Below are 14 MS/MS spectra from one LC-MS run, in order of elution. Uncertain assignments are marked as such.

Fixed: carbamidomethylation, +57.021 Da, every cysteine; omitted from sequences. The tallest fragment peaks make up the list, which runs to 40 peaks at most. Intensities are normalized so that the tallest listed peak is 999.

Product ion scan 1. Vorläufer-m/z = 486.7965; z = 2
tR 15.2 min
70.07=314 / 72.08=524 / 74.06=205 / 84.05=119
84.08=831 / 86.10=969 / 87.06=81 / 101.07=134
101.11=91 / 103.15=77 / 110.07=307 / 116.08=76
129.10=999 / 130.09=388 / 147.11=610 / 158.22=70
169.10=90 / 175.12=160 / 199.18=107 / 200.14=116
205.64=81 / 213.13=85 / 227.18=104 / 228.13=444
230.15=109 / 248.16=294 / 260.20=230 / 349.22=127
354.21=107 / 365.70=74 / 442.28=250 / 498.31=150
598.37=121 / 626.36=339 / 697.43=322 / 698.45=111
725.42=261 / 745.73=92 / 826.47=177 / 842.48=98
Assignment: ILRDQVTK
P(correct): 0.85
Modified residues: none | Calculated monoisotopic mass: 971.5764 Da | Taxon: Anaerostipes caccae
Peaks accounted for:
y(1)-H2O 129.10
Imm-L/I 86.10
Imm-K-NH3 84.08
y(1) 147.11
Imm-V 72.08
int QV 228.13
y(1)-NH3 130.09
b(5) 626.36
a(6) 697.43
y(2) 248.16
b(6) 725.42
Imm-T 74.06
b(7) 826.47
b(4) 498.31
Imm-Q 101.07
a(5) 598.37
Imm-Q-NH3 84.05
int QV-CO 200.14
y(2)-H2O 230.15
a(2) 199.18
b(2) 227.18
y(7)-NH3 842.48
Imm-K 101.11

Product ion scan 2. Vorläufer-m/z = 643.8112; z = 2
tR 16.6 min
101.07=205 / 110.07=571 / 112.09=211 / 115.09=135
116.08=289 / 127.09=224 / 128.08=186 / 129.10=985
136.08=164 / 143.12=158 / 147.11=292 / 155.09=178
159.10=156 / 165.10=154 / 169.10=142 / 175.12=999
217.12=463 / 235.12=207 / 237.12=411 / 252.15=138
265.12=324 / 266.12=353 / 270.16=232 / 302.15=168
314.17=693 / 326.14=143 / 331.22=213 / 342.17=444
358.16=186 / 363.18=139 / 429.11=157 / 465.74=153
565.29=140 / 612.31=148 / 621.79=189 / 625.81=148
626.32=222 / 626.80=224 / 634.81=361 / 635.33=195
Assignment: unknown

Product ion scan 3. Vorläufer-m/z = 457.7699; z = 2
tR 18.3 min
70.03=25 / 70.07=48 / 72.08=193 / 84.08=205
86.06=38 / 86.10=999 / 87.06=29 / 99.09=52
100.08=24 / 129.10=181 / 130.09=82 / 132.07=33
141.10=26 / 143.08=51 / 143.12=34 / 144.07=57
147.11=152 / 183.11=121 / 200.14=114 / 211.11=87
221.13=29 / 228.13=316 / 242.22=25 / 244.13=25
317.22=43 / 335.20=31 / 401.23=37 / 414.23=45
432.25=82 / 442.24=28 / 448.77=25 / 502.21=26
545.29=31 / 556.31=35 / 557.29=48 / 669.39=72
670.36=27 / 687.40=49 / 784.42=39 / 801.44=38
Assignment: INAAIDGLK
P(correct): 0.85
Modified residues: none | Calculated monoisotopic mass: 913.5233 Da | Taxon: Pseudoramibacter alactolyticus
Peaks accounted for:
Imm-L/I 86.10
b(2) 228.13
Imm-K-NH3 84.08
y(1)-H2O 129.10
y(1) 147.11
a(2) 200.14
b(2)-NH3 211.11
y(1)-NH3 130.09
y(4) 432.25
y(7)-H2O 669.39
int AA 143.08
y(7) 687.40
y(4)-H2O 414.23
y(3) 317.22
y(8)-NH3 784.42
y(8) 801.44
y(8)++ 401.23
y(7)-H2O++ 335.20
Imm-N 87.06
parent-H2O++ 448.77

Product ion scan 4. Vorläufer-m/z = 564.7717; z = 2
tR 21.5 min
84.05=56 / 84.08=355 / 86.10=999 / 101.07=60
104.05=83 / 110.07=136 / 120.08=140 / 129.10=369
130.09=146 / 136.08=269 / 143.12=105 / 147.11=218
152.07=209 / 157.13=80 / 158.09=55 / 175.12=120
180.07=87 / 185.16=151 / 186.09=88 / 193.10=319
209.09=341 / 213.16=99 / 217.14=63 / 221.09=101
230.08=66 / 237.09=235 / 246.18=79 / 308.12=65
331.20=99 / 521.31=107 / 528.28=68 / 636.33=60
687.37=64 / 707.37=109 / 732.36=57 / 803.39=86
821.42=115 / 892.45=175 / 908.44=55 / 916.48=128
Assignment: AGYNYDAVQK
P(correct): 0.60
Peaks accounted for:
y(1)-H2O 129.10
Imm-K-NH3 84.08
Imm-Y 136.08
y(1) 147.11
y(1)-NH3 130.09
a(2) 101.07
Imm-Q-NH3 84.05

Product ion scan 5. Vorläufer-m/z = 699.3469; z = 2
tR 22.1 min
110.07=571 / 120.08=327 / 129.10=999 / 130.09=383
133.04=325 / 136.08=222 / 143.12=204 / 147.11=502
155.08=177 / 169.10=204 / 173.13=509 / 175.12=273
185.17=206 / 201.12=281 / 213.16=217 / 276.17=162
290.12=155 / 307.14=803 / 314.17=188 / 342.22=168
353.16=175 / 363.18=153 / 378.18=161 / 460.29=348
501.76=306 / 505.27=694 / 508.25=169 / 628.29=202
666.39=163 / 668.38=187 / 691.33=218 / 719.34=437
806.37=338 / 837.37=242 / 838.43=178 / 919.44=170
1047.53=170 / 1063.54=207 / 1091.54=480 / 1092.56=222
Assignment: RGYNIDSITACK
P(correct): 0.90
Modified residues: only the fixed ones | Calculated monoisotopic mass: 1396.6769 Da | Taxon: Anaerostipes caccae
Peaks accounted for:
y(1)-H2O 129.10
y(2) 307.14
y(1) 147.11
b(10) 1091.54
b(6) 719.34
y(1)-NH3 130.09
b(7) 806.37
Imm-C(cam) 133.04
b(9)-H2O++ 501.76
Imm-Y 136.08
y(3) 378.18
y(2)-NH3 290.12

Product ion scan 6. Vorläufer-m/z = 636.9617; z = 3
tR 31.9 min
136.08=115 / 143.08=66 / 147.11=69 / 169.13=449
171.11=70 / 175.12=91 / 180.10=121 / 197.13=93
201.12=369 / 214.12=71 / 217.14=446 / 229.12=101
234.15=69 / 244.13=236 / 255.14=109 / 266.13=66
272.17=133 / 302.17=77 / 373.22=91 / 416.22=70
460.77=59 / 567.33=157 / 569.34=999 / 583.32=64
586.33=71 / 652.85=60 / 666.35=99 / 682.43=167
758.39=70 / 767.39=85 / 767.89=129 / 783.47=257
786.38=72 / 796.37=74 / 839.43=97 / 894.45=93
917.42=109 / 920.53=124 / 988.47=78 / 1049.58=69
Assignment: not identified

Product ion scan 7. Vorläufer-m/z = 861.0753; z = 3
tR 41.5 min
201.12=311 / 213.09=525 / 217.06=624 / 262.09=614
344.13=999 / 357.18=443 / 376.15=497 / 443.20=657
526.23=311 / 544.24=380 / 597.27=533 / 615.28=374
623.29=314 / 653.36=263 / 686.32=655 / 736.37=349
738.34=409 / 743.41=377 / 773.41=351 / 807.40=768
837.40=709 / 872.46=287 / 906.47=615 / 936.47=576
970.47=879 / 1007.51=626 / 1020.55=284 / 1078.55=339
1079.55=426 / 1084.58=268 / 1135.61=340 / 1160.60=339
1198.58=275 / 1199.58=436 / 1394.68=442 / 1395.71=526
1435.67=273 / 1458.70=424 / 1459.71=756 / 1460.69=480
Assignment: unknown

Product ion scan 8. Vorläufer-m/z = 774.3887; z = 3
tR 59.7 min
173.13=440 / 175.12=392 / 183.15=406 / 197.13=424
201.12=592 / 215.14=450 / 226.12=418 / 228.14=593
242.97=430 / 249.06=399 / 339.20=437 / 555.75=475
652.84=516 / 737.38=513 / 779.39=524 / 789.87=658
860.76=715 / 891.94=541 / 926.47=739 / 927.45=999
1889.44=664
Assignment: not identified

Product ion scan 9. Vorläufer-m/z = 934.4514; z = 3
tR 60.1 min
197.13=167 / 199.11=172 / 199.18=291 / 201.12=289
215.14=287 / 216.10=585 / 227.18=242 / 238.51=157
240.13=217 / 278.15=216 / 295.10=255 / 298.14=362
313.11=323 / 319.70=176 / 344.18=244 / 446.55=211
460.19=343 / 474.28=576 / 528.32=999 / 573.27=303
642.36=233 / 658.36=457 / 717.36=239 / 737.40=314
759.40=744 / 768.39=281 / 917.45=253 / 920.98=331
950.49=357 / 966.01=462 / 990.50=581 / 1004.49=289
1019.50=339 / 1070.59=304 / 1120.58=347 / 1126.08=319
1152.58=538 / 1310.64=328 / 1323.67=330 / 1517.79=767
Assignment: no reliable match

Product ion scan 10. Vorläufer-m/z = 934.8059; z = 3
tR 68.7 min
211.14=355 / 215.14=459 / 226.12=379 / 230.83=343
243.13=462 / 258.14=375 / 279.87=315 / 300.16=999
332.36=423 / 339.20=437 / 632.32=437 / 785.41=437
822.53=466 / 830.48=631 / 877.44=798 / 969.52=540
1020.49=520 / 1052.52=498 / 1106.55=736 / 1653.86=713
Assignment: unidentified

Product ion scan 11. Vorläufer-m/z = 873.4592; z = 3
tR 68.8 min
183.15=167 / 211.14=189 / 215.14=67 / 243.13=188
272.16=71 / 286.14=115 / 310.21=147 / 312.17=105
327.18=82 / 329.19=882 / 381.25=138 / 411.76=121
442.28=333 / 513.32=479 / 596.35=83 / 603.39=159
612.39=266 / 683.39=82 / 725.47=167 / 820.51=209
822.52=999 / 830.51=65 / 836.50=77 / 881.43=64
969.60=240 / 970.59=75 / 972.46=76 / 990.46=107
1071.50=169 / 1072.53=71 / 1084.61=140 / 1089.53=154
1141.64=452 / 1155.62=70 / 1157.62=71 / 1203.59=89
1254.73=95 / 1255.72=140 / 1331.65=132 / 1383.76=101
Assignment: no reliable match

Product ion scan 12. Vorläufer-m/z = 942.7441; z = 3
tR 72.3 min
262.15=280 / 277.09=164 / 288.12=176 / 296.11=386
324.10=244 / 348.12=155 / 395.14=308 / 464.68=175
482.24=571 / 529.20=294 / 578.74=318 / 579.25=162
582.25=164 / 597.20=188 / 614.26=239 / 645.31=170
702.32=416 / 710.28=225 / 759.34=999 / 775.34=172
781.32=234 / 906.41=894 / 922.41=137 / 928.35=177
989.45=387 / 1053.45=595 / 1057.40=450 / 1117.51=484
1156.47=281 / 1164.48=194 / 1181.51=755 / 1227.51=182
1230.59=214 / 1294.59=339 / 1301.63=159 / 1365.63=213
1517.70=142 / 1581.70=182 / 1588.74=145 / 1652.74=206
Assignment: no confident match

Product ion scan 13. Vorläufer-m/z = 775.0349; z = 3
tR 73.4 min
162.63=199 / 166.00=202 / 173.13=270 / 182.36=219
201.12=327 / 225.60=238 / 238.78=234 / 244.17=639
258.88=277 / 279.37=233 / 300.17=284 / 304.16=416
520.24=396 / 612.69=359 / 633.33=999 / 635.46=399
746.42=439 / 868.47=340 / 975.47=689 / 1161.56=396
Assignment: AEWLYELEQWNDILSEER
P(correct): 0.90
Modified residues: none | Calculated monoisotopic mass: 2322.0804 Da | Taxon: Anaerostipes caccae
Peaks accounted for:
y(5) 633.33
y(8) 975.47
y(2) 304.16
y(4) 520.24
y(9) 1161.56

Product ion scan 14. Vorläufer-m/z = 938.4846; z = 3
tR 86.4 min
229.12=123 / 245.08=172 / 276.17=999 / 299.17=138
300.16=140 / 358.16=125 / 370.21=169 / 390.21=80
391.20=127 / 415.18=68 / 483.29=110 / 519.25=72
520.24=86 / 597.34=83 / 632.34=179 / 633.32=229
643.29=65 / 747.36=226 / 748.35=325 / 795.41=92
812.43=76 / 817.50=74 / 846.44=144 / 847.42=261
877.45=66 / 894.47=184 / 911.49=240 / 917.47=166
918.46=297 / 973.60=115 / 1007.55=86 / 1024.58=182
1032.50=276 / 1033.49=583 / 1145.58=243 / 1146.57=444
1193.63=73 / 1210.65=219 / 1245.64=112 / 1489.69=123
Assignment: unidentified

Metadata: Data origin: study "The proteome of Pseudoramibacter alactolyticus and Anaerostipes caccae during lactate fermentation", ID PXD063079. Species in the dataset: Anaerostipes caccae and Pseudoramibacter alactolyticus. Proteomics of the chain-elongating bacteria Pseudoramibacter alactolyticus and Anaerostipes caccae grown on lactate with added acetate. For P. alactolyticus, the effect of leaving out acetate on the soluble proteome was also tested by comparing cultures grown on lactate with and without acetate. Recorded for this sample: material: cells; time: mid-exponential phase. Proteins were cut into peptides with trypsin. Instrument: Q Exactive (fragmentation by HCD).